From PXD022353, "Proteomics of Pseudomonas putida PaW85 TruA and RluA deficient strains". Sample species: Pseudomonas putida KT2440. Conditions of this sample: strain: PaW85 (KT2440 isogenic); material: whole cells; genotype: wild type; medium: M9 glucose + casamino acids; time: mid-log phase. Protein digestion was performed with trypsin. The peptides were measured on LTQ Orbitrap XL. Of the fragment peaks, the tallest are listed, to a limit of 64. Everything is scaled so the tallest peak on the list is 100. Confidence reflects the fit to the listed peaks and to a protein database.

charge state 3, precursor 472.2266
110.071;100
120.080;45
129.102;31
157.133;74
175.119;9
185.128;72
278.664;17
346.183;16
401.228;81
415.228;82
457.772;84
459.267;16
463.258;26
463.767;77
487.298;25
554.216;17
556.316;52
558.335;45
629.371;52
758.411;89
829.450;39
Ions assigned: 175.119 is y1 +R | 346.183 is y3 +GN | 459.267 is y4 +I | 556.316 is y5 +P | 278.664 is y5²⁺ | 554.216 is b4 | 110.071 is Imm-H | 120.080 is Imm-F
Proposed peptide: HC[Carbamidomethyl]QQFGTPIGNR
Est. probability: 90%
Molecular formula: C59H91N21O18S
Calculated mass: 1413.6572 Da
Precursor error: +0.6 ppm
Cleavages seen: 5 of 11
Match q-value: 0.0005
From protein: Bifunctional glutamine synthetase adenylyltransferase/adenylyl-removing enzyme (glnE, Q88QZ4)
Position in protein: 155-166
Order not shown by the fragments: H1-Q4, F5-T7, G10-N11
Probably mixed in: LAEAAAQLR, charge 2, m/z 471.77; its peaks: 185.128 is b2 | 487.298 is y4 | 558.335 is y5 | 629.371 is y6 | 758.411 is y7 | 829.450 is y8